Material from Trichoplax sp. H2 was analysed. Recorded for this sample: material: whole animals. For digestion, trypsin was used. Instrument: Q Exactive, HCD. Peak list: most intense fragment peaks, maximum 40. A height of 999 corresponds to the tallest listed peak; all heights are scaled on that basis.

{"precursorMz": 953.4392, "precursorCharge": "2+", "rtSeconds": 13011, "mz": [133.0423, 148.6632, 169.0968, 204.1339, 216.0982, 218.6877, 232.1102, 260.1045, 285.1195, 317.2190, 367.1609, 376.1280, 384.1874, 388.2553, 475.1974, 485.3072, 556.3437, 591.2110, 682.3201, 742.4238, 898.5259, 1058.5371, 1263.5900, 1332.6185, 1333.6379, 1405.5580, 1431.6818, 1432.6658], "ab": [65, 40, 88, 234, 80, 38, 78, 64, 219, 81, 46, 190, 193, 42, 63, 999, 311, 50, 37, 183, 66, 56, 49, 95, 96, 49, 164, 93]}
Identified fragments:
204.13: y2
317.22: y3
388.26: y4
485.31: y5
556.34: y6
742.42: y7
1058.54: y10
1332.62: y12
1431.68: y13
216.10: b2
376.13: b3
475.20: b4
169.10: int. AP
232.11: int. C(+57.02)V-CO
260.10: int. C(+57.02)V
133.04: C(cam) immonium
Best hit: TNC(+57.02)VVNC(+57.02)C(+57.02)GVWAPALGK, firm, 99%
Molecular formula: C80H128N24O24S3 | Calculated mass: 1904.8695 Da | Precursor mass error: -3.0 ppm | Matched intensity: 74% | Bond coverage: 11 of 16 | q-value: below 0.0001 | Source protein: Sarcosine dehydrogenase, mitochondrial (TRIADDRAFT_53512, B3RPF1) | Measured neutral mass: 1904.864 Da